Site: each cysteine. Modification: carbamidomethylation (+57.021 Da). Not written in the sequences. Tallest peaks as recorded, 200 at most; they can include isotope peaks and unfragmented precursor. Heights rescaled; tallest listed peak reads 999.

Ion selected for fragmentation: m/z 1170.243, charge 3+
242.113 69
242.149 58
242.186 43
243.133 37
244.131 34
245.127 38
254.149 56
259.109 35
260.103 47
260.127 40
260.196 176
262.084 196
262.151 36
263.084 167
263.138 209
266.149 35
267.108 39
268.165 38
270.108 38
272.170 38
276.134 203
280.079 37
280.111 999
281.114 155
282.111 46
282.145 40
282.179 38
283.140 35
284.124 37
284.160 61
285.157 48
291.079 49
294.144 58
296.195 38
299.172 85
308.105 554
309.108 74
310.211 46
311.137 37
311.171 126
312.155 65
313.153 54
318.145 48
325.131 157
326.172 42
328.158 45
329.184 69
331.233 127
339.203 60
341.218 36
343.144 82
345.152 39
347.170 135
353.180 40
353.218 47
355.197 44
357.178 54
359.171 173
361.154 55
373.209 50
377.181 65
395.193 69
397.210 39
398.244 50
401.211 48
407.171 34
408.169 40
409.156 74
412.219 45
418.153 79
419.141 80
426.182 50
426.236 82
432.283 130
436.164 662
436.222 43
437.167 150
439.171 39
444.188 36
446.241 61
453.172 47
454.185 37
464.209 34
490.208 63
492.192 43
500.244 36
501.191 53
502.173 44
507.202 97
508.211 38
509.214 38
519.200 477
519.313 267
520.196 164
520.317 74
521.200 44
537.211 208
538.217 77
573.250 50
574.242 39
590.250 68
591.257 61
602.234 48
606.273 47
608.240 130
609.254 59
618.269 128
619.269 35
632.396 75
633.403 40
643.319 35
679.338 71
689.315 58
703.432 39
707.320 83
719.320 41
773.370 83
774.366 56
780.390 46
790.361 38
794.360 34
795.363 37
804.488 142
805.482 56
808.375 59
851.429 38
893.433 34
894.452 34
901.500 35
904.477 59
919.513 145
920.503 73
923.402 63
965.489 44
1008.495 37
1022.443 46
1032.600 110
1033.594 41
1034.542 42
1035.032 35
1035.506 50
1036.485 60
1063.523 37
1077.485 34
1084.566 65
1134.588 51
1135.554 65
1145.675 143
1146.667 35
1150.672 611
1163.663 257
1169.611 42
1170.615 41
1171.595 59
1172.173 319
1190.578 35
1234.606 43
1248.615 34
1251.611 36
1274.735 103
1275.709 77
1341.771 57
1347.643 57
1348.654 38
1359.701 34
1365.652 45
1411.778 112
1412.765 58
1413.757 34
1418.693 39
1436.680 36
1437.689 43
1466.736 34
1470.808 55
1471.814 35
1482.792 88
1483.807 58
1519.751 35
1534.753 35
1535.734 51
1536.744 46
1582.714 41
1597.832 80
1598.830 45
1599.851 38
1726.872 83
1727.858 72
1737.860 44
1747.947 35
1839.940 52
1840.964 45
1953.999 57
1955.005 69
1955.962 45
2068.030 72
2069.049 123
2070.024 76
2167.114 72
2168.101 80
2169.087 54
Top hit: CFQTVTCFQAVVNNLEDAHELIDTAISTALK (very high, 99%)
Modifications: only the fixed ones
Theoretical neutral mass: 3507.7014 Da
Share of listed intensity explained: 51%
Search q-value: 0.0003
Precursor neutral mass: 3507.707 Da
Order not shown by the fragments: C1-F2, V5-V11, L30-K31
What each peak is:
  280.111 a2
  436.164 b3
  308.105 b2
  519.200 b4-H2O
  519.313 y5
  537.211 b4
  276.134 FQ internal
  262.084 TC internal
  260.196 y2
  359.171 FQT-H2O internal
  281.114 a2+i
  437.167 b3+i
  919.513 y9
  1145.675 y11
  804.488 y8
  347.170 FQA internal
  432.283 y4
  618.269 b5-H2O
  331.233 y3
  311.171 QTV-H2O internal
  2069.049 y19+i
  1411.778 y13
  1032.600 y10
  1274.735 y12
  507.202 CFQA internal
  1482.792 y14
  299.172 QAV internal
  1726.872 y16
  343.144 VTC-H2O internal
  2168.101 y20+i
  1597.832 y15
  419.141 b3-NH3
  418.153 b3-H2O
  538.217 b4+i
  632.396 y6
  409.156 TCF internal
  309.108 b2+i
  520.317 y5+i
  920.503 y17^2
  2068.030 y19
  2167.114 y20
  329.184 QTV internal
  1955.005 y18+i
  377.181 FQT internal
  446.241 FQAV internal
  1483.807 y14+i
  1953.999 y18
  361.154 VTC internal
  357.178 NLE internal
  2169.087 y20+2i
  1839.940 y17
  373.209 TAIS internal
  453.172 EDAH internal
  1598.830 y15+i
  328.158 VNN internal
  242.186 y2-H2O
  1034.542 y19^2
  719.320 b6-H2O
  1033.594 y10+i
  408.169 a3
  633.403 y6+i
  703.432 y7
  267.108 HE internal
  509.214 a4
  243.133 LE internal
  619.269 b5-H2O+i
  901.500 y9-H2O

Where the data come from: Proteolysis was carried out with trypsin. The fragmentation method was HCD.